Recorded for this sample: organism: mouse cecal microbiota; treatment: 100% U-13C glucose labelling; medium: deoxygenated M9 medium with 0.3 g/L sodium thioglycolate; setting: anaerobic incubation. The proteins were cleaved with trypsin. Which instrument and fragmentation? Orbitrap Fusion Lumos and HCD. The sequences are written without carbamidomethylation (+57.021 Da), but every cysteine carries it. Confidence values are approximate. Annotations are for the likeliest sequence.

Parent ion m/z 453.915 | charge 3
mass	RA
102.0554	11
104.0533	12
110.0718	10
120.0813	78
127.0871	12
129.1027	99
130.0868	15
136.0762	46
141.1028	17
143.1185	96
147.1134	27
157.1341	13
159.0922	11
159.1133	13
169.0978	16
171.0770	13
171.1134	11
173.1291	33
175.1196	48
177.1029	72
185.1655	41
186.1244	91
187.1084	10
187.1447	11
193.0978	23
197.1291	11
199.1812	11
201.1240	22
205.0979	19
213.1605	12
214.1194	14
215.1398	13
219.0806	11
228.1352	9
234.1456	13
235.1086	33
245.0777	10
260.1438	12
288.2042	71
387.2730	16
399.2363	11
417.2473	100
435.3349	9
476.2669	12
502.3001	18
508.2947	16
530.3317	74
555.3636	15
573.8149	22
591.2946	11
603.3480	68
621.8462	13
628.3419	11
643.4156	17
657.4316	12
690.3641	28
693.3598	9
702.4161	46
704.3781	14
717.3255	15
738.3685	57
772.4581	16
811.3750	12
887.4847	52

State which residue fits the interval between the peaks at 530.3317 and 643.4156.
Observed 113.0839, residue mass 113.0841, matched to leucine or isoleucine (L/I).

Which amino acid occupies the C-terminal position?
That is arginine (R).

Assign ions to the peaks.
- 175.1196: y1 +R
- 288.2042: y2 +I
- 417.2473: y3 +E
- 530.3317: y4 +I
- 643.4156: y5 +L
- 772.4581: y6 +E
- 887.4847: y7 +D
- 508.2947: y8 2+ +K
- 573.8149: y9 2+ +M
- 214.1194: b2 +NV
- 717.3255: b6
- 399.2363: y3-H2O
- 186.1244: a2
- 102.0554: E immonium
- 104.0533: M immonium

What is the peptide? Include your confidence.
1. NVMKDELIEIR	99%

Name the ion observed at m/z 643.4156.
Ion: y5. m/z: 643.4156. Corresponds to the last 5 residues (LIEIR), charge 1+.